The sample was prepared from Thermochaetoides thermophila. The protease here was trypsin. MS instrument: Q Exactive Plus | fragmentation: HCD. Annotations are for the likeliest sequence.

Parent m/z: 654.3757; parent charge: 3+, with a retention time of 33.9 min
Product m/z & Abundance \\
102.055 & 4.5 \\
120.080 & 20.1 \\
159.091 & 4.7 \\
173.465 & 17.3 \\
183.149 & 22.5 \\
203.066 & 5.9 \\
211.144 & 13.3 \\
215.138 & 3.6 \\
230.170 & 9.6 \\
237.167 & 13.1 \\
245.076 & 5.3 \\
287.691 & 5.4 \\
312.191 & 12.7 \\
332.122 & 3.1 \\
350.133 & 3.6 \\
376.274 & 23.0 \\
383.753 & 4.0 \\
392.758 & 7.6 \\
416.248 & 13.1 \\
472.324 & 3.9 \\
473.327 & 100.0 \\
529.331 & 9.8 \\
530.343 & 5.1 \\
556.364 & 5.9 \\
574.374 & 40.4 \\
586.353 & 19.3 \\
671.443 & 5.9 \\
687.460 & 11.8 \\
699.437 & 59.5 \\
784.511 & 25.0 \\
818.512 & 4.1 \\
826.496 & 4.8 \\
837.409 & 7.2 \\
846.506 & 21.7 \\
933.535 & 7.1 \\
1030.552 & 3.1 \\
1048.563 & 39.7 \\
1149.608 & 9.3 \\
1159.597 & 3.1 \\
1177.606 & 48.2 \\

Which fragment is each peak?
102.055 is immonium E, 120.080 is immonium F, 159.091 is immonium W, 183.149 is internal PI-CO, 203.066 is internal SD, 211.144 is internal PI, 215.138 is internal IT, 230.170 is tag ion, 237.167 is y2²⁺, 245.076 is internal DE, 287.691 is y3²⁺, 312.191 is internal PIT, 332.122 is internal FSD-H2O, 350.133 is internal FSD, 376.274 is y1, 383.753 is y5-H2O²⁺, 392.758 is y5²⁺, 416.248 is b1, 473.327 is y2, 529.331 is b2, 556.364 is y3-H2O, 574.374 is y3, 586.353 is b3, 671.443 is a4, 687.460 is y4, 699.437 is b4, 784.511 is y5, 818.512 is a5, 846.506 is b5, 933.535 is b6, 1030.552 is b7-H2O, 1048.563 is b7, 1149.608 is a8, 1159.597 is b8-H2O, 1177.606 is b8

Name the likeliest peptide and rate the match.
#1 [TMT6plex]-WIGLFSDEPITPK[TMT6plex] - 99%

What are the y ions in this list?
y1, y2, y3, y4 and y5.

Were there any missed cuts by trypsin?
Missed cleavages: none.